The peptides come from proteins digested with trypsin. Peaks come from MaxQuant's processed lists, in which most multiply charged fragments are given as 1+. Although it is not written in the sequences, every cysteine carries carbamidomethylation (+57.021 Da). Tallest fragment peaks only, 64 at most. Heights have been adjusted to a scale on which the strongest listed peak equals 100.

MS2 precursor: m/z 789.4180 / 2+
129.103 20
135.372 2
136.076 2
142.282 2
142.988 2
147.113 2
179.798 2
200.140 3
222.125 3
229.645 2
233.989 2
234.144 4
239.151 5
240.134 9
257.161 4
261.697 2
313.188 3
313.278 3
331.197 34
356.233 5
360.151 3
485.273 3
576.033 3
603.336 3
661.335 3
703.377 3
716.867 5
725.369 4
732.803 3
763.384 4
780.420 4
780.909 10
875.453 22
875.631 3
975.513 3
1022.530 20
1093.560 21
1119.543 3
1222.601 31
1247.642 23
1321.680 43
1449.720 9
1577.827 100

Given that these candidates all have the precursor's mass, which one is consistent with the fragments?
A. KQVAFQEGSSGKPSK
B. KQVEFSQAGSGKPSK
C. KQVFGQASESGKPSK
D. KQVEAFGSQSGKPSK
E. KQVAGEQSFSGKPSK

Select D (KQVEAFGSQSGKPSK).

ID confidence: secure, 99%
Interpreted peaks: 147.113 = y1, 234.144 = y2, 331.197 = y3, 603.336 = y6, 875.453 = y9, 1022.530 = y10, 1093.560 = y11, 1222.601 = y12, 1321.680 = y13, 661.335 = y13(2+), 1449.720 = y14, 725.369 = y14(2+), 257.161 = b2, 356.233 = b3, 485.273 = b4, 703.377 = b6, 1119.543 = b11, 1247.642 = b12, 129.103 = y1-H2O, 313.188 = y3-H2O, 716.867 = y14-NH3(2+), 239.151 = b2-H2O, 240.134 = b2-NH3, 780.420 = p-H2O(2+), 780.909 = p-NH3(2+), 1577.827 = p, 360.151 = internal GSQS